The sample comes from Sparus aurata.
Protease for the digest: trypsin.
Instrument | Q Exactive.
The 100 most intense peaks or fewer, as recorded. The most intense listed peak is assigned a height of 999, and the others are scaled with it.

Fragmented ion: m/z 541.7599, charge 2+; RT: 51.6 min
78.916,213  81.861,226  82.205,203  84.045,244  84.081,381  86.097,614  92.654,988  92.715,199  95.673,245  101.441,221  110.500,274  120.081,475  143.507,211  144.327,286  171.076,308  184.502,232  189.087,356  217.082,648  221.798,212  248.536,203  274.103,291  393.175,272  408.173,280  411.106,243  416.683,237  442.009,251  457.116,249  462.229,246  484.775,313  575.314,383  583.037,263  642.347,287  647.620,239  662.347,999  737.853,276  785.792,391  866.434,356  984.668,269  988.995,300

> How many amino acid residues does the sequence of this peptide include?
10 residues long.

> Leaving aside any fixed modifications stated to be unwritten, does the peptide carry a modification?
No, there is none to report.

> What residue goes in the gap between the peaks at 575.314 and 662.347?
Between the peaks lies a gap of 87.033, matching serine (S), for which the residue mass is 87.032.

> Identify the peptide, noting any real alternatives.
TDGFSLETGR
Chance of being right: 0.99

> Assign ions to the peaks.
* 84.045 = immonium E-H2O
* 86.097 = immonium L/I
* 120.081 = immonium F
* 189.087 = a2
* 217.082 = b2
* 274.103 = b3
* 462.229 = y4
* 575.314 = y5
* 662.347 = y6
* 866.434 = y8

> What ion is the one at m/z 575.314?
You are looking at y5 at m/z 575.314, which corresponds to the last 5 residues (LETGR), charge 1+.

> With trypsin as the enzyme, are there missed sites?
Zero missed sites.

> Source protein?
calpain-2 (LOC115597148, A0A671YQ70), residues 566 to 575.